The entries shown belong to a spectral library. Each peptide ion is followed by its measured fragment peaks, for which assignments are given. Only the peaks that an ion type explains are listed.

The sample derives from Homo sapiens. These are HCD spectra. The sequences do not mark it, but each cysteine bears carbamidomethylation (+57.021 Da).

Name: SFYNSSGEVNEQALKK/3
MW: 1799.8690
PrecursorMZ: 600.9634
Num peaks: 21
120.082 168 immonium F
129.103 49 y1-H2O
130.086 28 y1-NH3
136.076 321 immonium Y
147.113 26 y1
202.083 42 internal-NS
207.113 999 a2
235.108 187 b2
274.103 36 internal-SGE
275.207 56 y2
278.114 61 internal-YN
558.306 48 y10++
636.337 47 y12-H2O++
645.332 129 y12++
693.846 45 y13-NH3++
702.360 192 y13++
783.888 258 y14++
830.473 192 y7
929.538 128 y8
1115.614 123 y10
1202.655 58 y11
ID confidence: 99%

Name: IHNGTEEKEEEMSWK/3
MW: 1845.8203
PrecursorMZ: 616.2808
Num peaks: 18
110.072 345 immonium H
129.103 635 y1-H2O
130.087 192 y1-NH3
147.113 220 y1
159.092 182 immonium W
223.155 107 a2
251.151 664 b2
333.193 237 y2
420.223 238 y3
551.262 128 y4
578.585 999 y14+++
610.281 193 prec-H2O+++
680.317 183 y5
790.338 169 y13-NH3++
798.846 684 y13++
809.350 180 y6
867.375 152 y14++
938.396 542 y7
ID confidence: 99%

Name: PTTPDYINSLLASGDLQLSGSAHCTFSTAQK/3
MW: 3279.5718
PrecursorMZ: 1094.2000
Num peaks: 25
282.144 999 b3-H2O
300.154 181 b3
346.209 249 y3
376.149 305 internal-PDY
489.233 157 internal-PDYI
534.295 204 y5
675.301 150 b6
782.398 161 y7
868.441 206 y16++
942.439 279 y8
954.445 275 y18++
989.443 193 b9
997.962 507 y19++
1033.487 258 y20++
1079.494 300 y9
1081.496 180 y21-NH3++
1084.529 225 b10-H2O
1085.498 181 b10-NH3
1090.021 572 y21++
1237.570 917 y11
1247.104 546 y24++
1294.592 237 y12
1303.634 246 y25++
1381.616 755 y13
1494.693 274 y14
ID confidence: 99%